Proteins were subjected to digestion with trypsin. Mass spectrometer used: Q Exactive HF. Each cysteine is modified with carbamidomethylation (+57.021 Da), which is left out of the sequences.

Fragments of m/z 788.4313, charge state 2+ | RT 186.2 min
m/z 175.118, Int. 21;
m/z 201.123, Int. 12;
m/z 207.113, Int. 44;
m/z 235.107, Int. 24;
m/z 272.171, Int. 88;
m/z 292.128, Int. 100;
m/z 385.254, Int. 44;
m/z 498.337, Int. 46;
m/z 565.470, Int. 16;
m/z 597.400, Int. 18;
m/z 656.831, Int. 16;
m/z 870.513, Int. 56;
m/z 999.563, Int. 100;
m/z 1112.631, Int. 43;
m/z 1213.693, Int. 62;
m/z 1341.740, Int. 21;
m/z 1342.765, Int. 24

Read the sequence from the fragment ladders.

The precursor sits at m/z 788.4313 with charge 2+, so the neutral mass is 1574.848 Da.

y series from the C-terminal end, starting value H2O + H+ (19.018):
y1 175.118: +156.100 = R
y2 272.171: +97.053 = P
y3 385.254: +113.083 = L/I
y4 498.337: +113.083 = L/I
y5 597.400: +99.063 = V
y7 870.513: +273.113 = possibly C(+57.02) + L/I, or S + W
y8 999.563: +129.050 = E
y9 1112.631: +113.068 = L/I
y10 1213.693: +101.062 = T
y? 1341.740: +128.047 = possibly Q, or A + G
Spacing between the final y ion and MH+: 234.12 = possibly A + Y, or F + S, or H + P

b ladder, starting at 1.007 for a proton, read from the N-terminus:
b2 235.107: +234.100 = possibly A + Y, or F + S, or H + P
b3 292.128: +57.021 = G

b 292.128 plus y 1213.693 differs from the neutral mass plus two protons by 71.04 = A

Sequence with mass gaps: [gap 234.100]GATLE[gap 273.113]VLLPR. Leu and Ile weigh the same, so both are written L.

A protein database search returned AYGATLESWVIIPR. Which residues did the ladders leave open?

AY weighs 234.100, for the gap of 234.100.
SW weighs 273.111, for the gap of 273.113.
Its calculated mass is 1574.846 Da, and the precursor gives 1574.848.

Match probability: 99%
Fragment matches: y1 at 175.118; a2 at 207.113; b2 at 235.107; y2 at 272.171; b3 at 292.128; y3 at 385.254; y4 at 498.337; y5 at 597.400; y7 at 870.513; y8 at 999.563; y9 at 1112.631; y10 at 1213.693; y12 at 1341.740